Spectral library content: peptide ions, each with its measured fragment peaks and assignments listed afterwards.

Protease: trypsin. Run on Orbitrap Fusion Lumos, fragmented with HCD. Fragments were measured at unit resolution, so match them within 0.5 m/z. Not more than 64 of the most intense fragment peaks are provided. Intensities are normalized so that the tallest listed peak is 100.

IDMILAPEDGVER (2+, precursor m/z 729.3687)
175.26 7 y1
199.17 4
201.08 6 a2
217.22 7
229.10 18 b2
245.11 10
342.18 7 b3-H2O
358.27 5
359.39 5
360.18 42 b3
361.04 4 b3 13C
397.03 4
399.14 6
401.31 5 y7²⁺
403.13 10 y3
431.20 7
442.13 5
445.30 10 a4
460.33 23 y4
473.31 17 b4
474.17 6 b4 13C
499.17 5
516.28 5
544.32 8
545.24 6
564.27 6
575.24 7 y5
580.83 5
587.32 5
598.45 5
624.62 9
644.59 7
662.57 6
680.04 38
680.91 14
685.38 6
686.41 5
689.12 100
689.99 16
702.45 5
709.44 4
711.42 8
717.40 7
784.37 5 y7-NH3
801.43 95 y7
802.39 28 y7 13C
834.41 7
863.52 5
872.45 55 y8
873.42 23 y8 13C
926.73 12
927.70 8
947.63 8
985.59 81 y9
986.55 27 y9 13C
987.58 5
1013.56 6
1014.61 6
1060.61 4
1098.68 11 y10
1099.69 5 y10 13C
1160.50 5
1230.59 8
1288.67 10
How sure: very strong, 99%

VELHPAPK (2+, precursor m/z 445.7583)
169.11 6
175.14 7
187.09 5
201.17 43 a2
215.17 6
223.18 7
226.20 12 y2-H2O
229.15 43 b2
230.11 6
234.20 6
235.13 5
244.24 66 y2
245.20 10
251.16 20
260.18 6
261.16 5
275.35 8 y5²⁺
288.22 10
306.20 8
310.29 6
315.26 13 y3
322.81 9
324.37 6
329.34 5
331.85 13 y6²⁺
341.09 17
342.14 8
359.04 33
360.11 14
362.26 8
380.26 12
387.42 19
396.42 13 y7²⁺
412.31 100 y4
413.37 21 y4 13C
419.30 13
428.31 5
448.22 5
451.31 14 a4
479.34 18 b4
480.28 5 b4 13C
530.38 6
531.37 23
532.30 7
546.42 8
547.35 5
548.32 12
549.41 21 y5
550.31 7 y5 13C
576.40 4 b5
619.42 5 a6
644.39 13
645.33 6
647.38 18 b6
648.37 9 b6 13C
662.49 43 y6
663.46 19 y6 13C
675.38 9
703.40 9
773.49 9 y7-H2O
774.46 5
790.45 15
791.48 43 y7
792.46 26 y7 13C
How sure: very strong, 99%

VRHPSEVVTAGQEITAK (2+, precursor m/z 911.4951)
209.23 19
273.16 76
274.09 21
301.13 89
302.13 20
354.13 35
372.19 43
400.21 18
472.26 17
509.25 24
510.25 21
575.81 24
578.32 17
580.43 19
581.41 19
592.44 17
595.36 21
596.33 30
599.64 33
608.44 19
613.69 20
631.69 24 b12²⁺
696.08 80 b13²⁺
697.82 23
706.62 93 b6
707.33 76
709.21 19
732.45 17
746.42 18 y7
752.52 19
756.40 17
765.44 42
774.43 62
783.53 100
788.47 51 b7-NH3
794.17 36
805.60 18 b7
831.28 17
837.56 18
838.58 17
842.57 19
847.54 27
852.37 20
870.90 27
872.04 28
880.48 33
886.61 22 b8-H2O
887.60 29 b8-NH3
893.58 63
894.56 42
901.77 25
902.67 76 precursor-H2O²⁺
903.45 23
904.60 21
918.61 33 y9
1005.65 17 b9
1066.51 28
1133.68 20 b11
1181.38 18
1312.62 21
1391.15 29
1449.51 29
1520.71 46
1521.68 26
How sure: very strong, 99%